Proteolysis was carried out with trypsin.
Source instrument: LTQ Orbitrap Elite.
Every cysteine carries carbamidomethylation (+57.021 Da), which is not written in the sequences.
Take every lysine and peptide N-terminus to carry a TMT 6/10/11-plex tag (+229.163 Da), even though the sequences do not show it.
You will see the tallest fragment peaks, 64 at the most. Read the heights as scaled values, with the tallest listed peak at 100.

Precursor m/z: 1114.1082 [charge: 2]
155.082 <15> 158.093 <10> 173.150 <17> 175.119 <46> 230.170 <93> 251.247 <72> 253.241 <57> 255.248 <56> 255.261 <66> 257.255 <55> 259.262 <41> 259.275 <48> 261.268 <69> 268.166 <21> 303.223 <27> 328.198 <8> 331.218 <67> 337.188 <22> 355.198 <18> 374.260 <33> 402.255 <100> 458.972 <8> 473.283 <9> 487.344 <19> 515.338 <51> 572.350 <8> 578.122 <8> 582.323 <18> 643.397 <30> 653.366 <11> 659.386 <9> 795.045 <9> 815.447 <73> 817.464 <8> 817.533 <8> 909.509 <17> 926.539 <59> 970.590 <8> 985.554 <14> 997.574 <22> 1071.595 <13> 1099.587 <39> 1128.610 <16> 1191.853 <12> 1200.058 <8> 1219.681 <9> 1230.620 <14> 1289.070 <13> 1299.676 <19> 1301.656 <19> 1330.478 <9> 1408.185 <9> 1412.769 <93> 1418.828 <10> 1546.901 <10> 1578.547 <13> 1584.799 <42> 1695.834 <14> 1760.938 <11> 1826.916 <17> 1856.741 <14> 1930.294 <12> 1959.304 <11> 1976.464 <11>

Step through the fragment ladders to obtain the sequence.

A precursor at m/z 1114.1082 with charge 2+ means a neutral mass of 2226.202 Da.

y series, read from the C-terminus, beginning at water plus a proton (19.018):
y1 175.119: +156.101 = R
y(n) 473.283: +298.164 = an unread stretch
y(n) 572.350: +99.067 = V
y(n) 659.386: +87.036 = S
y(n) 926.539: +267.153 = an unread stretch
y(n) 997.574: +71.035 = A
y(n) 1128.610: +131.036 = M
y(n) 1299.676: +171.066 = perhaps G + N (order unknown)
y(n) 1412.769: +113.093 = L/I
y(n) 1584.799: +172.030 = perhaps D + G (order unknown)
Intact peptide (MH+) less the final y ion: 642.41 = an unread stretch

We read the b series from the N-terminus, starting from a proton (1.007):
b1 331.218: +330.211 = T with the terminal +229.16
b2 402.255: +71.037 = A
b3 515.338: +113.083 = L/I
b4 643.397: +128.059 = Q
b6 815.447: +172.050 = perhaps D + G (order unknown)
b8 985.554: +170.107 = perhaps A + V, or G + L/I (order unknown)
b9 1099.587: +114.033 = N
b10 1230.620: +131.033 = M
b11 1301.656: +71.036 = A

Between the cleavages of b 985.554 and y 1299.676, by the precursor mass: 57.01 = G

Reading, N- to C-terminus: TALQ{172.050}LGNMA{267.153}SV{298.164}R (unresolved stretches are given as masses). Read L as L or I.

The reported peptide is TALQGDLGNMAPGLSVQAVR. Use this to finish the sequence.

172.050 = GD (calculated 172.048)
267.153 = PGL (calculated 267.158)
298.164 = QAV (calculated 298.164)
Calculated mass 2226.199 Da; observed 2226.202 Da.

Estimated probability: 99%
Fragment matches: {"155.082": "int PG", "158.093": "y1-17", "175.119": "y1", "230.170": "whole tag", "268.166": "int PGL", "303.223": "a1", "328.198": "y3-17", "331.218": "b1", "355.198": "int PGLS", "374.260": "a2", "402.255": "b2", "473.283": "y4", "487.344": "a3", "515.338": "b3", "572.350": "y5", "582.323": "int PGLSVQ", "643.397": "b4", "659.386": "y6", "815.447": "b6", "909.509": "y9-17", "926.539": "y9", "985.554": "b8", "997.574": "y10", "1071.595": "a9", "1099.587": "b9", "1128.610": "y11", "1230.620": "b10", "1299.676": "y13", "1301.656": "b11", "1412.769": "y14", "1584.799": "y16", "1695.834": "y17-17"}